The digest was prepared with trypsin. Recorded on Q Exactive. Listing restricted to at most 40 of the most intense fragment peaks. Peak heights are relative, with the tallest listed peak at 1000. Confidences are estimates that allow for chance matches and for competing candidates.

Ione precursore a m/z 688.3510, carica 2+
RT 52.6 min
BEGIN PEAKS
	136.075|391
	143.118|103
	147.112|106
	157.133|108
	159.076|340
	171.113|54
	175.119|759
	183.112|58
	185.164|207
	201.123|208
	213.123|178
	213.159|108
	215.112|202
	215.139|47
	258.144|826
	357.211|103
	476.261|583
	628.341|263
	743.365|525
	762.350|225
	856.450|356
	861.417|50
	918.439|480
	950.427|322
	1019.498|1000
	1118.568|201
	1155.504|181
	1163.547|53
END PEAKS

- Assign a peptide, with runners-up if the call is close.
  - SAVVTGVGNDPFGR	almost certain

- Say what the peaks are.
  143.12 is internal-AV-CO, 159.08 is b2, 171.11 is internal-AV, 175.12 is y1, 183.11 is internal-VT-H2O, 201.12 is internal-VT, 215.11 is y2-NH3, 258.14 is b3, 357.21 is b4, 476.26 is y4, 762.35 is y7, 861.42 is y8, 918.44 is y9, 1019.50 is y10, 1118.57 is y11

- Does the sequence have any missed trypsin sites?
  None.

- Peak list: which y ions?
  y1, y4, y7, y8, y9, y10 and y11.

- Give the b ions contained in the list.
  b2, b3 and b4.